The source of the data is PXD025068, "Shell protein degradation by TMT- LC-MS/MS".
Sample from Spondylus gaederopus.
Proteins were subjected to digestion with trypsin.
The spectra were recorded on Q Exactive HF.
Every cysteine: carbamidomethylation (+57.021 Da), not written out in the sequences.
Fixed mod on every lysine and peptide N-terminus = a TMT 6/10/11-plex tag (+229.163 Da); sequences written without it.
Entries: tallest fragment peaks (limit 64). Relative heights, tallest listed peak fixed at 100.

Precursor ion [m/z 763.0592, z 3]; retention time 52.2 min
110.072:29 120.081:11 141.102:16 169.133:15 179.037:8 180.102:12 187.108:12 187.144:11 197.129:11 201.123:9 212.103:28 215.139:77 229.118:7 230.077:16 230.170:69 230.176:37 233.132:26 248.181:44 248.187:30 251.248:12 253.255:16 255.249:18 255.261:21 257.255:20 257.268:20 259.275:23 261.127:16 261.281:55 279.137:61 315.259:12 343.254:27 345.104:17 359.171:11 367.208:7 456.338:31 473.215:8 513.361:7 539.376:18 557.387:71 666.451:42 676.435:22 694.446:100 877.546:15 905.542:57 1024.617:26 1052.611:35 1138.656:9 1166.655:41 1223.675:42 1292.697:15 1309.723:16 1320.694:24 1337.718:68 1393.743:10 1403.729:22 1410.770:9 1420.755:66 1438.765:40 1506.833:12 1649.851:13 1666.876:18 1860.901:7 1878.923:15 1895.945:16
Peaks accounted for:
| m/z | ion |
|---|---|
| 279.137 | y2 +M[+15.9949]L |
| 343.254 | b1 +I |
| 456.338 | b2 +I |
| 557.387 | b3 +T |
| 694.446 | b4 +H |
| 905.542 | b6 +PN |
| 1052.611 | b7 +F |
| 1166.655 | b8 +N |
| 1223.675 | b9 +G |
| 1337.718 | b10 +N |
| 1438.765 | b11 +T |
| 1666.876 | b13 +LD |
| 1895.945 | b15 +ND |
| 215.139 | y2-CH4SO |
| 261.127 | y2-H2O |
| 539.376 | b3-H2O |
| 676.435 | b4-H2O |
| 1320.694 | b10-NH3 |
| 1420.755 | b11-H2O |
| 1649.851 | b13-NH3 |
| 1878.923 | b15-NH3 |
| 315.259 | a1 |
| 666.451 | a4 |
| 877.546 | a6 |
| 1024.617 | a7 |
| 1138.656 | a8 |
| 1309.723 | a10 |
| 1410.770 | a11 |
| 201.123 | internal-LD-CO |
| 212.103 | internal-PN |
| 229.118 | internal-LD |
| 230.077 | internal-DN |
| 345.104 | internal-DND |
| 359.171 | internal-PNF |
| 473.215 | internal-PNFN |
| 110.072 | imm. H |
| 120.081 | imm. F |
| 230.170 | intact tag |
Interpretation: IITHPNFNGNTLDNDIM[+15.9949]L
P(correct): 0.99
Modifications: oxidation on M17 | Elemental formula: C97[13C]4H160N25[15N]O32S | Calculated mass: 2286.1517 Da | Precursor error: +1.8 ppm | Matched intensity: 71% | Backbone bonds with an ion: 13 of 17 | Protein match: Trypsin (P00761) | Location: 78-95 | Residues the ladder does not order: P5-N6, L12-D13, N14-D15, M17-L18